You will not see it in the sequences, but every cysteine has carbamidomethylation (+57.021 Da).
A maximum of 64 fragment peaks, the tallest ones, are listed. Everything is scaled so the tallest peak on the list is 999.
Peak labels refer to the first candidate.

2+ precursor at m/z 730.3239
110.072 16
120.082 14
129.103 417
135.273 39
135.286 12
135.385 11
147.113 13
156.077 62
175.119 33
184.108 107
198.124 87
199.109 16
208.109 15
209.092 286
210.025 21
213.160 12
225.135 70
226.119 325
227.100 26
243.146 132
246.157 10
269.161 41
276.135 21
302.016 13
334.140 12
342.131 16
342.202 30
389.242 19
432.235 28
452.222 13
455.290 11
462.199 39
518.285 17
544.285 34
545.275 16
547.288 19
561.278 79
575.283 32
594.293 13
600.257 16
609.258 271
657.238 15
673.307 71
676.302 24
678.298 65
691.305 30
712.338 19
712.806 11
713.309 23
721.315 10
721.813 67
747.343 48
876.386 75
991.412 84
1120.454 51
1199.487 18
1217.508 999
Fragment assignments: y1 +R (175.119), y2 +A (246.157), y3 +W (432.235), y4 +E (561.278), y5 +D (676.302), y6 +A (747.343), y7 +E (876.386), y8 +D (991.412), y9 +E (1120.454), y10 +P (1217.508), y10^2 (609.258), y11^2 +K (673.307), b2 +NK (243.146), b6 (713.309), y10-H2O (1199.487), y10-H2O^2 (600.257), b2-H2O (225.135), b2-NH3 (226.119), p-H2O^2 (721.315), p-NH3^2 (721.813), PED internal (342.131), PEDEAD internal (657.238)
Putative IDs:
1. NKPEDEADEWAR (99%)
Calculated mass: 1458.6375 Da; Share of listed intensity explained: 61%; Protein: LIM domain-binding protein 3 (LDB3, O75112); Location: 254-265; Species: Homo sapiens; Precursor neutral mass: 1458.633 Da; Termini: one end was not made by the enzyme; Order taken from the database: none

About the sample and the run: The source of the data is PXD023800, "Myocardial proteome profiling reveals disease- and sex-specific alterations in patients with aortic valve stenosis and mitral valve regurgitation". The sample was prepared from Homo sapiens. Conditions of this sample: run type: pooled QC; method: Q Exactive HF-X, label-free data-dependent acquisition, unfractionated. Protein digestion was performed with trypsin. How were the ions fragmented? By HCD.